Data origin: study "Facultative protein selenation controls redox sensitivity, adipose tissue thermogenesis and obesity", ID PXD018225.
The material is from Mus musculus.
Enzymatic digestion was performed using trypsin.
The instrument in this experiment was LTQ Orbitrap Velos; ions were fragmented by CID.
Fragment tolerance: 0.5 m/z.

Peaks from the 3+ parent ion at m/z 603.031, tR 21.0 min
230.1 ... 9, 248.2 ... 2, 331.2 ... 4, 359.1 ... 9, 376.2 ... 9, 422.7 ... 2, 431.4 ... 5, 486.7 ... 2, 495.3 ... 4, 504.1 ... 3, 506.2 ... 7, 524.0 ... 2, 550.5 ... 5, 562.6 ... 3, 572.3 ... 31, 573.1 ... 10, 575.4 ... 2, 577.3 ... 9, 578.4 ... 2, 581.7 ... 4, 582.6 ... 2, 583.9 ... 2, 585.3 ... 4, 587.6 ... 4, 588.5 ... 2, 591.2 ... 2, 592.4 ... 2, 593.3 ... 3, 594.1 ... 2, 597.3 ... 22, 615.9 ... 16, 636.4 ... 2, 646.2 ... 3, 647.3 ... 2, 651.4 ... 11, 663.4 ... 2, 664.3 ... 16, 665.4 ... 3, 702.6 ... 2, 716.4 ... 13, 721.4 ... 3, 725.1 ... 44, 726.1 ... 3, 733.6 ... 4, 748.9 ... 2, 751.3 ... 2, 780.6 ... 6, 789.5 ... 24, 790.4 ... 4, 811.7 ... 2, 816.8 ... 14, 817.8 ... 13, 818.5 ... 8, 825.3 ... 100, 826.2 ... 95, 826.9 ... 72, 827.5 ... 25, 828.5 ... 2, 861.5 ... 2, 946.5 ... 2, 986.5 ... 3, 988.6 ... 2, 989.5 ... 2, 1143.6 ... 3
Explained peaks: 376.2 -> y1+; 733.6 -> y2+; 861.5 -> y3+; 431.4 -> y3++; 989.5 -> y4+; 1143.6 -> y6+; 572.3 -> y6++; 615.9 -> y7++; 651.4 -> y8++; 725.1 -> y9++; 359.1 -> b1+; 506.2 -> b2+; 577.3 -> b3+; 664.3 -> b4+; 818.5 -> b6+; 946.5 -> b7+; 331.2 -> a1+; 597.3 -> p-H2O+++; 578.4 -> b3+ M+1; 665.4 -> b4+ M+1
First choice: [TMT6plex]-EFASPGQQK[TMT6plex]K[TMT6plex], 0.99
PTMs: a TMT 6/10/11-plex tag on the N-terminus, a TMT 6/10/11-plex tag on K9 and a TMT 6/10/11-plex tag on K10
Explained intensity: 31%
Cleavages seen: 8 of 9
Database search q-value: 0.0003
From protein: Voltage-gated monoatomic cation channel TMEM109 (Tmem109, Q3UBX0)
Species: Mus musculus